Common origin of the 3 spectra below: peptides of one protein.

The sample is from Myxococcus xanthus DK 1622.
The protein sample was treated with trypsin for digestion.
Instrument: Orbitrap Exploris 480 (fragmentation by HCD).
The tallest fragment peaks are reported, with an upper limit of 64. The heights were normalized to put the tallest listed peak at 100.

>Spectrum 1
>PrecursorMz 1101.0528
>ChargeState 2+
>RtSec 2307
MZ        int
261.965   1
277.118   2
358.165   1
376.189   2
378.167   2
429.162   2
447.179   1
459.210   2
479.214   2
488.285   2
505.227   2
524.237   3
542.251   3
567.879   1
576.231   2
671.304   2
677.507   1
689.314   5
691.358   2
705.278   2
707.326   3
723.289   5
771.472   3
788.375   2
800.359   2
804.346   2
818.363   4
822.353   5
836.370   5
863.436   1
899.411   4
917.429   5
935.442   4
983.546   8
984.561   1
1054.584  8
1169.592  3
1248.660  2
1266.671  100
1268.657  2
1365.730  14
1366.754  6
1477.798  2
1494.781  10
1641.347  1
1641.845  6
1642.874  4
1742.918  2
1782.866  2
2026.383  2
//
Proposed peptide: IDETTFEVPDAPDALVEALR - very strong, 99%
Assignments: 277.118 [internal-FE], 358.165 [b3], 376.189 [internal-FEV], 378.167 [internal-TFE], 459.210 [b4], 479.214 [internal-ETTF], 488.285 [y4], 542.251 [b5-H2O], 689.314 [b6-H2O], 707.326 [b6], 771.472 [y7], 818.363 [b7-H2O], 836.370 [b7], 863.436 [y16-NH3^2+], 917.429 [b8-H2O], 935.442 [b8], 983.546 [y9], 1054.584 [y10], 1248.660 [y12-H2O], 1266.671 [y12], 1365.730 [y13], 1494.781 [y14], 1641.845 [y15], 1742.918 [y16]

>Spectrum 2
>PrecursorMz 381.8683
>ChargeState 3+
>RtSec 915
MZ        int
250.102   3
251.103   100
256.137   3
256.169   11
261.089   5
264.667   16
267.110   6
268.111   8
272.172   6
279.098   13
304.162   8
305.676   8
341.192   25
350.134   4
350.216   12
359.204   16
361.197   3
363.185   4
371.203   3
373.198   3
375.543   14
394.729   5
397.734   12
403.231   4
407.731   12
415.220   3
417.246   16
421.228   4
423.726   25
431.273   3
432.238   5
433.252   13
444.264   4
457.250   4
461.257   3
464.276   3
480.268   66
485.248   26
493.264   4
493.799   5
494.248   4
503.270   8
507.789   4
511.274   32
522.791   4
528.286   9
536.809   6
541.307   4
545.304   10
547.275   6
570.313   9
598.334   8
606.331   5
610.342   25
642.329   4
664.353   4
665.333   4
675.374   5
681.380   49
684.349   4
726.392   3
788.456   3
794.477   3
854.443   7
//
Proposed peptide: DYALAVQHAR - very strong, 99%
Assignments: 251.103 [a2], 256.137 [y4^2+], 261.089 [b2-H2O], 279.098 [b2], 305.676 [y5^2+], 341.192 [y6^2+], 350.134 [b3], 397.734 [y7^2+], 433.252 [y8^2+], 485.248 [b9^2+], 493.264 [y4-H2O], 494.248 [y4-NH3], 511.274 [y4], 610.342 [y5], 664.353 [y6-NH3], 681.380 [y6], 794.477 [y7]

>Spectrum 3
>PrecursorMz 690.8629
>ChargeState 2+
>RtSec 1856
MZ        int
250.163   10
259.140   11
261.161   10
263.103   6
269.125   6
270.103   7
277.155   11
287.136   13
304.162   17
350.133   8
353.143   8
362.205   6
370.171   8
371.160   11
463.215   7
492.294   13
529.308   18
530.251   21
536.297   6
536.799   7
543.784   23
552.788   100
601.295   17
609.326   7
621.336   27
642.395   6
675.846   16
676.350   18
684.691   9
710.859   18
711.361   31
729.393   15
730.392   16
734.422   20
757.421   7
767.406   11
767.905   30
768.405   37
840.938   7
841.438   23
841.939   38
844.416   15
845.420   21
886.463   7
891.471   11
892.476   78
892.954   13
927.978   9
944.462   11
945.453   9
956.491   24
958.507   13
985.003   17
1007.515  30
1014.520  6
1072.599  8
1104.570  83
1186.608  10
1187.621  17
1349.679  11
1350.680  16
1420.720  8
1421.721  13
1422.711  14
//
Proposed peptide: YLPDGTIEFLGR - very strong, 99%
Assignments: 259.140 [b2-H2O], 277.155 [b2], 492.294 [y4], 543.784 [y10-H2O^2+], 552.788 [y10^2+], 609.326 [y11^2+], 621.336 [y5], 734.422 [y6], 1007.515 [y9], 1104.570 [y10]
Likely interfering peptide: VLFHGENFLQEDLPVGTR (3+, m/z 691.03): 529.308 [y5], 642.395 [y6], 757.421 [y7], 886.463 [y8], 944.462 [b8], 1014.520 [y9]

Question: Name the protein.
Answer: Non-ribosomal peptide synthase/polyketide synthase (MXAN_4299, Q1D4E9).